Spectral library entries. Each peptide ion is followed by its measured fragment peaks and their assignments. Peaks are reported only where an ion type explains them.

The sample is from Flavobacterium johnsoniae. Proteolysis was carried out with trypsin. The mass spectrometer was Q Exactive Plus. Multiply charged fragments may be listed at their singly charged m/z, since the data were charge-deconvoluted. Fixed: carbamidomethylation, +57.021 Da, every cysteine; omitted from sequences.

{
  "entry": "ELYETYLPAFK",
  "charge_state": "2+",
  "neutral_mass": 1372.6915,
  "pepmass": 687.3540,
  "peak_list": [[102.055, 8, "a1"], [120.081, 50, "imm. F"], [129.102, 11, "y1-H2O"], [130.086, 3, "y1-NH3"], [136.076, 100, "imm. Y"], [147.113, 14, "y1"], [169.097, 9, "internal-PA"], [211.142, 3, "internal-LP"], [215.139, 47, "a2"], [243.133, 22, "b2"], [265.118, 8, "internal-TY"], [277.158, 3, "y2-NH3"], [293.113, 15, "internal-YE"], [294.180, 10, "y2"], [316.164, 8, "internal-PAF"], [376.148, 5, "internal-YET-H2O"], [394.160, 5, "internal-YET"], [406.200, 3, "b3"], [462.271, 81, "y4"], [575.353, 10, "y5"], [738.416, 7, "y6"], [839.462, 27, "y7"], [950.489, 7, "y8-H2O"], [968.502, 18, "y8"], [1131.560, 7, "y9"]]
}
Confidence: 99%

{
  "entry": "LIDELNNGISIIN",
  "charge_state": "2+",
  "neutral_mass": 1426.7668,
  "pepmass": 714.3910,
  "peak_list": [[133.060, 100, "y1"], [171.112, 7, "internal-GI"], [173.128, 5, "internal-IS-CO"], [199.180, 34, "a2"], [201.123, 22, "internal-IS"], [227.175, 24, "b2"], [229.094, 4, "internal-NN"], [229.118, 13, "y2-NH3"], [245.077, 12, "internal-DE"], [246.144, 61, "y2"], [314.206, 5, "a3"], [342.202, 7, "b3"], [358.160, 13, "internal-IDE"], [471.243, 16, "b4"], [584.328, 11, "b5"], [795.387, 10, "b7-NH3"], [852.406, 20, "b8-NH3"], [869.431, 10, "b8"], [1051.533, 61, "b10-H2O"]]
}
Confidence: 99%

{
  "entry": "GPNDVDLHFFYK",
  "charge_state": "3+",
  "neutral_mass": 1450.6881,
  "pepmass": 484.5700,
  "peak_list": [[110.071, 38, "imm. H"], [120.081, 37, "imm. F"], [127.087, 100, "a2"], [129.102, 37, "y1-H2O"], [130.086, 33, "y1-NH3"], [136.076, 29, "imm. Y"], [147.076, 6, "y2-NH3^2"], [147.113, 42, "y1"], [155.081, 31, "b2"], [187.107, 21, "internal-DV-CO"], [202.082, 9, "internal-ND-CO"], [212.102, 6, "internal-PN"], [215.102, 6, "internal-DV"], [230.077, 29, "internal-ND"], [251.150, 11, "internal-LH"], [267.149, 4, "internal-FF-CO"], [269.124, 4, "b3"], [285.133, 6, "internal-HF"], [292.167, 6, "y2-H2O"], [295.144, 8, "internal-FF"], [310.176, 39, "y2"], [327.129, 6, "internal-PND"], [329.144, 7, "internal-NDV"], [330.127, 4, "internal-DVD"], [366.177, 7, "internal-DLH"], [384.149, 4, "b4"], [398.216, 4, "internal-LHF"], [432.202, 10, "internal-HFF"], [457.243, 21, "y3"], [513.244, 12, "internal-DLHF"], [541.225, 7, "internal-PNDVD"], [592.292, 11, "y9^2"], [604.312, 50, "y4"], [741.371, 88, "y5"], [854.453, 63, "y6"], [969.480, 70, "y7"], [1068.551, 15, "y8"], [1280.594, 16, "y10-NH3"], [1297.610, 19, "y10"], [1377.642, 16, "y11-NH3"], [1394.669, 28, "y11"]]
}
Confidence: 99%